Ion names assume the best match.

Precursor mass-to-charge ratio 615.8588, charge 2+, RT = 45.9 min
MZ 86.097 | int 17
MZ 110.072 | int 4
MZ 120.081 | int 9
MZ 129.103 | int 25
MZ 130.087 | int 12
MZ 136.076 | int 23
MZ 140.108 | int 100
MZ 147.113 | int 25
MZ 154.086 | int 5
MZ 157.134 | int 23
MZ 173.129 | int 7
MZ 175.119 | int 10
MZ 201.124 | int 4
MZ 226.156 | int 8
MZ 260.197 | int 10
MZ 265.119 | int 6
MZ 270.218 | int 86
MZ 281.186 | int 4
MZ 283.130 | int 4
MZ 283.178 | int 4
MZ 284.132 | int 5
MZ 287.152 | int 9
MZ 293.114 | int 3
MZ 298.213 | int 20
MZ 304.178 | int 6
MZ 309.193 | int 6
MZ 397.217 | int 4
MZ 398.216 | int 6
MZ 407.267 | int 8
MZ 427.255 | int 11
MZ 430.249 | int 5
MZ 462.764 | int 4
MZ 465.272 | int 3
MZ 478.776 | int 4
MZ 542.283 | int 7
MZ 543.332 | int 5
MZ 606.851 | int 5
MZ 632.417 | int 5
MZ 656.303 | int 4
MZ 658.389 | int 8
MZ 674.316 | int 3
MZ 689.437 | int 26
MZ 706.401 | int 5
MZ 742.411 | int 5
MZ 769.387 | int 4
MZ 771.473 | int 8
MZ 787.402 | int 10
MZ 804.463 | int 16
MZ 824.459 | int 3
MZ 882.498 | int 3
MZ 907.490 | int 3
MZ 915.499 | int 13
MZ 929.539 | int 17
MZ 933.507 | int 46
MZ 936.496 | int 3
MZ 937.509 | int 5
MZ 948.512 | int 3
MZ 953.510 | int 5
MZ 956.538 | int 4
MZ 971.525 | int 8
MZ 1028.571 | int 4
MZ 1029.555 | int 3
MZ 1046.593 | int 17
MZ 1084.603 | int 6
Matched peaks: immonium L/I (86.097), immonium F (120.081), y1-H2O+ (129.103), y1-NH3+ (130.087), y1+ (147.113), a1+ (157.134), int(PK) (226.156), y2+ (260.197), a2+ (270.218), b2-NH3+ (281.186), int(GPK) (283.178), b2+ (298.213), y3+ (407.267), b3+ (427.255), int(GPKF) (430.249), b4+ (542.283), precursor-H2O++ (606.851), y5+ (632.417), y6+ (689.437), y7+ (804.463), b7+ (824.459), y8-H2O+ (915.499), y8+ (933.507), b8-H2O+ (953.510), b8+ (971.525), y9-H2O+ (1028.571), y9-NH3+ (1029.555), y9+ (1046.593), b9+ (1084.603)
Call: K(prop)LEDGPKFLK
Assignment confidence: fairly high
Precursor error: +0.9 ppm | Order not fixed by the main ion series: P6-K7

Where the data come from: The sample comes from Homo sapiens. The study asks how pediatric glioma histone H3.3 mutations (K27M, G34R, G34V) affect histone modifications alongside aberrant DNA repair. U2OS cells expressing SNAP-tagged wild-type or mutant H3.3 were extracted, and histone bands were profiled for post-translational modifications by label-free LC-MS/MS, with solvent blanks included. Sample conditions: strain: U2OS; material: cells (histone gel bands from total extract). The digestion used trypsin. Instrument = Q Exactive HF; fragmentation = HCD.